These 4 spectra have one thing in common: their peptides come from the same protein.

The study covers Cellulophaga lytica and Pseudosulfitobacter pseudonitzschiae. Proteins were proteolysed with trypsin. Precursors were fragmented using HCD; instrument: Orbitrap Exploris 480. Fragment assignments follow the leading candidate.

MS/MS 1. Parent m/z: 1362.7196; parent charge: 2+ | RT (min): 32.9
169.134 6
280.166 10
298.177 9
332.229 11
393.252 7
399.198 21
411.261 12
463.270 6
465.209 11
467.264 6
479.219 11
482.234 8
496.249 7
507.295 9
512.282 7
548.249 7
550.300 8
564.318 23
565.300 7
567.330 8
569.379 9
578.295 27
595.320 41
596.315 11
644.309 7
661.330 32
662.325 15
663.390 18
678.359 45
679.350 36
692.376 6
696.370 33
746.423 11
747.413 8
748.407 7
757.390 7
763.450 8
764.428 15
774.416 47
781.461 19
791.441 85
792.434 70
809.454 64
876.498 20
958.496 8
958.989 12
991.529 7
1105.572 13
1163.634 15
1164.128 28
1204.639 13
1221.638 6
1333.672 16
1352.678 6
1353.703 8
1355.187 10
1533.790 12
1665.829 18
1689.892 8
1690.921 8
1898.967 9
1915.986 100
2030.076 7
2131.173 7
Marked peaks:
y3+ +KGK	332.229
y4+ +M	463.270
y5+ +T	564.318
y6+ +V	663.390
y8+ +NV	876.498
y9+ +D	991.529
y10+ +N	1105.572
y11+ +V	1204.639
y12+ +E	1333.672
y14+ +TV	1533.790
y16+ +GV	1689.892
y18+ +PE	1915.986
y18++	958.496
y22++	1163.634
b4+	399.198
b5+ +P	496.249
b6+ +V	595.320
b7+ +T	696.370
b8+ +I	809.454
y18-NH3+	1898.967
b5-NH3+	479.219
b6-NH3+	578.295
b7-H2O+	678.359
b7-NH3+	679.350
b8-H2O+	791.441
b8-NH3+	792.434
a6+	567.330
a8+	781.461
precursor-H2O++	1353.703
PVT-H2O internal	280.166
PVT internal	298.177
PVTI internal	411.261
y18++ isotope	958.989
y22++ isotope	1164.128
Suggested sequence: IGNNPVTIPEGVTVEVNDNVVTMKGK
Estimated confidence: 99%
Could also be: none in contention

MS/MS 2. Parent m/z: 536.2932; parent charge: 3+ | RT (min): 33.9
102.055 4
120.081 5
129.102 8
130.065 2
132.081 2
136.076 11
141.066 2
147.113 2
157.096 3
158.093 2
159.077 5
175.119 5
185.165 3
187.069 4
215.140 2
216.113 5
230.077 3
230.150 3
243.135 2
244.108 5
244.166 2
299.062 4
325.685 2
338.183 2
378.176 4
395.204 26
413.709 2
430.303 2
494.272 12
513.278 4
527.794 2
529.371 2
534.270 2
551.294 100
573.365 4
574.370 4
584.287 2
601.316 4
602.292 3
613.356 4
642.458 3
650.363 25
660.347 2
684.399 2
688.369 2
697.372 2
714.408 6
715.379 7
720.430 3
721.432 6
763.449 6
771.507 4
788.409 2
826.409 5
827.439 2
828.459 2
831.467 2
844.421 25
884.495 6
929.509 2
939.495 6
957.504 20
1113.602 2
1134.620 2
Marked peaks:
y1+ +R	175.119
y2+ +Y	338.183
y3+ +G	395.204
y4+ +V	494.272
y5+ +G	551.294
y6+ +V	650.363
y6++	325.685
y7+ +L	763.449
y10+ +ELE	1134.620
b2+ +GW	244.108
b5+ +TKE	602.292
b6+ +L	715.379
b7+ +E	844.421
b8+ +L	957.504
b10+ +VG	1113.602
y1-NH3+	158.093
y3-NH3+	378.176
y5-NH3+	534.270
b5-H2O+	584.287
b6-H2O+	697.372
b7-H2O+	826.409
b7-H2O++	413.709
b8-H2O+	939.495
a2+	216.113
a8+	929.509
VG-CO internal	129.102
VG internal	157.096
EL-CO internal	215.140
TK internal	230.150
EL internal	243.135
imm. E	102.055
imm. Y	136.076
Suggested sequence: GWTKELELVGVGYR
Estimated confidence: 99%
Could also be: none in contention
Apparently also in the isolation window: RNEIFQMAMLEPK (3+, m/z 536.28): y1+ 147.113, y2+ 244.166, b4+ 513.278, b5+ 660.347, y6+ 688.369, b6+ 788.409

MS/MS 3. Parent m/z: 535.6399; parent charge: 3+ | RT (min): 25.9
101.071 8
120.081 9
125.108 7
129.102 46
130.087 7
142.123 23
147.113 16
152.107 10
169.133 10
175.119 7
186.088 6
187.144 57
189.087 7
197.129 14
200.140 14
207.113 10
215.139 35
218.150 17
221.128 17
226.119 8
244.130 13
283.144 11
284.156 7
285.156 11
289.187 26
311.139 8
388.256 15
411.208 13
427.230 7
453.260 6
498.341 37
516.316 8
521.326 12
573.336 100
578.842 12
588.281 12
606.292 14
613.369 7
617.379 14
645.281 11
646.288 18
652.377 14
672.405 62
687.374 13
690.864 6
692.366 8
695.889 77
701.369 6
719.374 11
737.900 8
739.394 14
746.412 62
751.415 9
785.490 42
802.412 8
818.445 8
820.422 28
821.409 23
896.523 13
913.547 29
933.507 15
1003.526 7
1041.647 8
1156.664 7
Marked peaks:
y1+ +K	147.113
y2+ +A	218.150
y3+ +A	289.187
y4+ +V	388.256
y5+ +Q	516.316
y6+ +G	573.336
y7+ +V	672.405
y8+ +L	785.490
y9+ +Q	913.547
y10+ +K	1041.647
y10++	521.326
y11+ +D	1156.664
y11++	578.842
y12++ +F	652.377
y13++ +S	695.889
y14++ +T	746.412
b2+ +LT	215.139
b6+	692.366
b7+ +Q	820.422
b8+ +L	933.507
y1-H2O+	129.102
y1-NH3+	130.087
y2-H2O+	200.140
y9-NH3+	896.523
y13-NH3++	687.374
y14-NH3++	737.900
b2-H2O+	197.129
b7-H2O+	802.412
a2+	187.144
GQ internal	186.088
TS internal	189.087
DK internal	244.130
VGQ internal	285.156
imm. Q	101.071
imm. F	120.081
Suggested sequence: LTSFDKQLVGQVAAK
Estimated confidence: 99%
Could also be: none in contention

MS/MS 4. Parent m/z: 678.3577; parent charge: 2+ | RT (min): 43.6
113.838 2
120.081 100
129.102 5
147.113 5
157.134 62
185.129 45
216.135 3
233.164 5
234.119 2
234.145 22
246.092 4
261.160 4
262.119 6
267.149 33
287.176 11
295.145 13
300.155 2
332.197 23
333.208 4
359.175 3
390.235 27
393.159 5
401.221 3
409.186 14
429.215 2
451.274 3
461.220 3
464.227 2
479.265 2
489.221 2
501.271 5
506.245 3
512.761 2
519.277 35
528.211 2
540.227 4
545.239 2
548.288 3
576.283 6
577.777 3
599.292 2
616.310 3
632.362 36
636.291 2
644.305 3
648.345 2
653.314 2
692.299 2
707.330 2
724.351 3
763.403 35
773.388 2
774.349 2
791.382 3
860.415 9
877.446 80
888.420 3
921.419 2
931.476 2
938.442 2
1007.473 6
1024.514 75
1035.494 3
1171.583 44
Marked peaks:
y1+ +K	147.113
y2+ +S	234.145
y4+ +GV	390.235
y5+ +E	519.277
y6+ +I	632.362
y7+ +M	763.403
y8+ +N	877.446
y9+ +F	1024.514
y9++	512.761
y10+ +F	1171.583
b2+ +AL	185.129
b3+ +F	332.197
b4+ +F	479.265
b6+ +NM	724.351
y1-H2O+	129.102
y2-H2O+	216.135
y5-H2O+	501.271
y8-NH3+	860.415
y10-NH3++	577.777
b5-NH3+	576.283
a2+	157.134
a4+	451.274
LF-CO internal	233.164
NM internal	246.092
LF internal	261.160
FN internal	262.119
FF-CO internal	267.149
FF internal	295.145
IEG internal	300.155
NMI internal	359.175
FNM internal	393.159
FFN internal	409.186
FNMI internal	506.245
FFNM internal	540.227
imm. F	120.081
Suggested sequence: ALFFNMIEGVSK
Estimated confidence: 99%
Could also be: none in contention

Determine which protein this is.
Large ribosomal subunit protein uL6 (rplF, F0RF07, Cellulophaga lytica).

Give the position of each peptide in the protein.
IGNNPVTIPEGVTVEVNDNVVTMKGK (4-29), ALFFNMIEGVSK (69-80), GWTKELELVGVGYR (81-94), LTSFDKQLVGQVAAK (136-150).

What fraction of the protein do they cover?
Together they cover 67 out of 180 residues (37%).